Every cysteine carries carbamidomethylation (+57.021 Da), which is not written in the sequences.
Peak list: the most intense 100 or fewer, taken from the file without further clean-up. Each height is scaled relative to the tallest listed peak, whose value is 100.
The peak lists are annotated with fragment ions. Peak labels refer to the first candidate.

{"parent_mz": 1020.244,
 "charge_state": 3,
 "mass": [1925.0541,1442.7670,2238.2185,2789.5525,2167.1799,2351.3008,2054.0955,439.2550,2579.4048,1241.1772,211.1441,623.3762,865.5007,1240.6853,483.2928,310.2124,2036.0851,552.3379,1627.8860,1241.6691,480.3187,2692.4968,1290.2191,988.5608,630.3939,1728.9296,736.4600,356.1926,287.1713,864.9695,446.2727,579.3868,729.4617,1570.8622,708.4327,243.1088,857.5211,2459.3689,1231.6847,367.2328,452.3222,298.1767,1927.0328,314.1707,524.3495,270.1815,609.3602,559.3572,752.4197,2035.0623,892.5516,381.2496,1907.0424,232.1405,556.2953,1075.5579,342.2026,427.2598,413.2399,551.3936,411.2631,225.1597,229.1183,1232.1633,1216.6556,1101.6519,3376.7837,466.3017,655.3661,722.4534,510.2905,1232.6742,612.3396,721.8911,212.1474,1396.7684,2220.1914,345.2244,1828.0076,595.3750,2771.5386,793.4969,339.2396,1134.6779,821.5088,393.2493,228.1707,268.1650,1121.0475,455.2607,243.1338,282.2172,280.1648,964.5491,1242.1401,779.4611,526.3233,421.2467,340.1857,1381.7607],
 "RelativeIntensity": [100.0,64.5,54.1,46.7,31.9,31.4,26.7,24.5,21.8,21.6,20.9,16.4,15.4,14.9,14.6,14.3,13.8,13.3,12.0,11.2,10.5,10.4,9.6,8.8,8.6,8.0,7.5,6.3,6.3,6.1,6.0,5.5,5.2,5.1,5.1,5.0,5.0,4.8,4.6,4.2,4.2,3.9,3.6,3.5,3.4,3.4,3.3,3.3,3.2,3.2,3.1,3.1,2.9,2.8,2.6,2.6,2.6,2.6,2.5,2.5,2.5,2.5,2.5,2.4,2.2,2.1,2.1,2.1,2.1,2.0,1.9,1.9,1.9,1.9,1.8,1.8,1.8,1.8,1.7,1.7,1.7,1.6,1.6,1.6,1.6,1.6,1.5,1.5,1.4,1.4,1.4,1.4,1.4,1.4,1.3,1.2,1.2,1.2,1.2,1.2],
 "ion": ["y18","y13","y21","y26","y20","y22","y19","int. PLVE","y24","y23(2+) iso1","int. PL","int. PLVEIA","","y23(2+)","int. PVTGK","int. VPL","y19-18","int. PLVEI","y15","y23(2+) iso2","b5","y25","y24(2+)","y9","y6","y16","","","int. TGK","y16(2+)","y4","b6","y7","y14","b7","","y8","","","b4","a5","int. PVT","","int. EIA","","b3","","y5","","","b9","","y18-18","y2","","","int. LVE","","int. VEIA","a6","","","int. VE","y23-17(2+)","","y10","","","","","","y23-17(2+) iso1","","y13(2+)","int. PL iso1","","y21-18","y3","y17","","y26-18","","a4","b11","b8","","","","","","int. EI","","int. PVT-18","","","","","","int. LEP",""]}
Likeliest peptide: LGVPLVEIALEPVTGKPDEIMQVALTLGR [firm]
Modified residues: none; Share of listed intensity explained: 87%; Bond coverage: 23 of 28; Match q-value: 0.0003; From protein: Glutamyl-tRNA(Gln) amidotransferase subunit E (gatE, A0A060HG15); Protein's organism: Nitrososphaera viennensis; Measured neutral mass: 3057.710 Da; Stretches of unproven order: L1-V3, P17-E19, G28-R29

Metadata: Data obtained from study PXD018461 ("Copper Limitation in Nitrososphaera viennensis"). Sample from Nitrososphaera viennensis EN76. Conditions of this sample: strain: EN76; material: cells; treatment: copper limitation (TETA chelator); time: 13 days; extract: TRIzol protein extract. Proteins were proteolysed with trypsin. Instrument used: Q Exactive Plus. Fragments with a clear isotope pattern were recalculated as singly charged ions.